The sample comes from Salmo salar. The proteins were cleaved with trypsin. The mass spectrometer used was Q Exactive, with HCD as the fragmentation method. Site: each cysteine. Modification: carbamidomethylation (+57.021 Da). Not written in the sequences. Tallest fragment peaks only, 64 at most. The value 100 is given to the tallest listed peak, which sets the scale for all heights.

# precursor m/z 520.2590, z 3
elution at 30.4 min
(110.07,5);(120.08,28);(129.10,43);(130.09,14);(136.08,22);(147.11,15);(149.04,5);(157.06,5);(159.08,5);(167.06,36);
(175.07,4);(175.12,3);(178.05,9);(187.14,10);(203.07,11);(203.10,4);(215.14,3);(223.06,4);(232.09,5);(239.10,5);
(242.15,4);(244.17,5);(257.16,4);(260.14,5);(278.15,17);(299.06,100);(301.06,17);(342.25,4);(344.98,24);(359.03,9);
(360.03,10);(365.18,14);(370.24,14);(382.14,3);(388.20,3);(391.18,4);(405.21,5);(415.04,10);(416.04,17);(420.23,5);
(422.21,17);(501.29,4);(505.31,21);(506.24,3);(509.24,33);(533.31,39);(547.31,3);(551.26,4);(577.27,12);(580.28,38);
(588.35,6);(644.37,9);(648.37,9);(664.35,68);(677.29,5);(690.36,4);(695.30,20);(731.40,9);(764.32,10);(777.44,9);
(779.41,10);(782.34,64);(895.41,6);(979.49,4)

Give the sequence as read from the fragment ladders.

At charge 3+, a precursor m/z of 520.2590 gives a neutral mass of 1557.755 Da.

y ladder (C-terminus first), start = water + proton (19.018):
y1 147.11: +128.09 = K
y2 278.15: +131.04 = M
y3 365.18: +87.03 = S
y4 422.21: +57.03 = G
y5 509.24: +87.03 = S
y6 580.28: +71.04 = A
y7 695.30: +115.02 = D
y8 782.34: +87.04 = S
y9 895.41: +113.07 = L/I
Remainder from the last y ion to MH+: 663.35 = a gap of unknown composition

Take a proton (1.007) as the start and read the b series from the N-terminus:
b? 257.16: +256.15 = a gap that could be K + Q
b? 370.24: +113.08 = L/I
b? 533.31: +163.07 = Y
b? 664.35: +131.04 = M
b? 777.44: +113.09 = L/I
b? 979.49: +202.05 = a gap that could be D + S

Partial sequence: [256.15 Da]LYMLSDASGSMK. Leu and Ile weigh the same, so both are written L.

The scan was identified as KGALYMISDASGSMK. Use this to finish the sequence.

256.15 = KGA (calculated 256.154)
Its calculated mass is 1557.753 Da, and the precursor gives 1557.755.

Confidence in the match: 99%
Annotation:
ion	m/z
b(3)-H2O²⁺	120.08
y(1)-H2O	129.10
y(1)-NH3	130.09
imm(Y)	136.08
y(1)	147.11
internal-AS	159.08
internal-SD-CO	175.07
internal-SD	203.07
internal-SGS	232.09
internal-GAL	242.15
b(3)	257.16
y(2)-H2O	260.14
y(2)	278.15
a(4)	342.25
y(3)	365.18
b(4)	370.24
internal-GALY	405.21
y(4)	422.21
a(5)	505.31
y(5)	509.24
b(5)	533.31
y(6)	580.28
b(6)	664.35
y(7)-H2O	677.29
y(7)	695.30
y(8)-H2O	764.32
b(7)	777.44
y(8)	782.34
y(9)	895.41
b(9)	979.49